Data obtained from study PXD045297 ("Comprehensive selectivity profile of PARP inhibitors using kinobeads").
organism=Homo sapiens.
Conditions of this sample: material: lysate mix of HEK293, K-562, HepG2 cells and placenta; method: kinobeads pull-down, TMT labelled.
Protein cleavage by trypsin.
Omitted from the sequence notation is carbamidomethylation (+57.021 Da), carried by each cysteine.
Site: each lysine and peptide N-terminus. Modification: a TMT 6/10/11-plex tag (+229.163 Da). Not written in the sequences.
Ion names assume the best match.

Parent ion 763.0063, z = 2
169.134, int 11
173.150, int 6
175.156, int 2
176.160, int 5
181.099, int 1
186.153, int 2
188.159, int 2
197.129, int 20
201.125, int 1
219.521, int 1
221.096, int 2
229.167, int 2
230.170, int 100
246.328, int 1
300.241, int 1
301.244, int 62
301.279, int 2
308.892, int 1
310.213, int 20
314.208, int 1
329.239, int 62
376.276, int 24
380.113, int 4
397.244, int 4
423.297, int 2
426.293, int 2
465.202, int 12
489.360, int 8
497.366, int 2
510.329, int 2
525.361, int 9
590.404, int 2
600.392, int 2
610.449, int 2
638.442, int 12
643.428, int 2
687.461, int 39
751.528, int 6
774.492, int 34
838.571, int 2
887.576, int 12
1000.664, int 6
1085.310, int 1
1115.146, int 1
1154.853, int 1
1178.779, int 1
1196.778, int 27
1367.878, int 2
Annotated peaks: {"y1": 376.276, "y2": 489.360, "y3": 590.404, "y4": 687.461, "y5": 774.492, "y6": 887.576, "y7": 1000.664, "y9": 1196.778, "b1": 329.239, "b2": 426.293, "b3": 525.361, "b4": 638.442, "b5": 751.528, "y9-H2O": 1178.779, "a1": 301.244, "a3": 497.366, "a4": 610.449, "int. PV-CO": 169.134, "int. PV": 197.129, "int. IS": 201.125, "int. PVL": 310.213, "int. LIS": 314.208, "int. PVLI": 423.297, "int. PVLIS": 510.329, "whole tag": 230.170}
Candidates:
  VPVLISPTLK	99%
Chemical formula: C67[13C]8H131N13[15N]2O17
Precursor mass error: -5.0 ppm
Intensity explained: 89%
Backbone bonds with an ion: 9 of 9
Protein match: Tyrosine-protein kinase ABL2 (ABL2, P42684)
Protein positions: 931-940
Species: Homo sapiens
Precursor neutral mass: 1523.998 Da
Residues whose order the peaks leave open: none